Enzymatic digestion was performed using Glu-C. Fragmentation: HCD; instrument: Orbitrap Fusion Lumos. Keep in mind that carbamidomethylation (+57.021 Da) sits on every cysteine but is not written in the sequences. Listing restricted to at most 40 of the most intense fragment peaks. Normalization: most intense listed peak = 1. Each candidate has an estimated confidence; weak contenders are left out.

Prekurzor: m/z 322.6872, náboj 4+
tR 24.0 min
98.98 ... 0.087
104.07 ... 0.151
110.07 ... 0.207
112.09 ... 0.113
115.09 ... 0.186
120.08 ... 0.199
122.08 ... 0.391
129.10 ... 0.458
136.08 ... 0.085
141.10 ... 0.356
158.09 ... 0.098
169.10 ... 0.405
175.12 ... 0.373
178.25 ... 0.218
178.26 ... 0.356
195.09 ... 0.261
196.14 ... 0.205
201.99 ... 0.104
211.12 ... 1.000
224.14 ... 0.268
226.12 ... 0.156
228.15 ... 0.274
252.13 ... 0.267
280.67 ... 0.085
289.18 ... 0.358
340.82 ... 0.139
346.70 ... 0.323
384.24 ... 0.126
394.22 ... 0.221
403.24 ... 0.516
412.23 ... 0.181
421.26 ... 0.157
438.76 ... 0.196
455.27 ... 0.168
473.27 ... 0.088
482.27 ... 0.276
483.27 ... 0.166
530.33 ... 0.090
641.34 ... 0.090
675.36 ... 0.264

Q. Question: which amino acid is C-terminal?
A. The residue is arginine (R).

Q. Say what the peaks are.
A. {"112.09": "immonium R-NH3", "120.08": "immonium F", "158.09": "y1-NH3", "175.12": "y1", "211.12": "b2-NH3", "228.15": "b2", "280.67": "y4-NH3++", "289.18": "y4++", "346.70": "y5++", "384.24": "a4", "394.22": "b4-H2O", "403.24": "y6++", "412.23": "b4", "421.26": "y3", "438.76": "y7++", "455.27": "a5", "473.27": "y8-H2O++", "482.27": "y8++", "483.27": "b5", "675.36": "y5-NH3"}

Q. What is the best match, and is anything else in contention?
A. ARPSALDRFVR 99%

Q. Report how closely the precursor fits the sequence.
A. From the calculated m/z, 322.6875, an error of -0.8 ppm follows.

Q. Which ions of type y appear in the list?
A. y1, y3, y4, y5, y6, y7 and y8.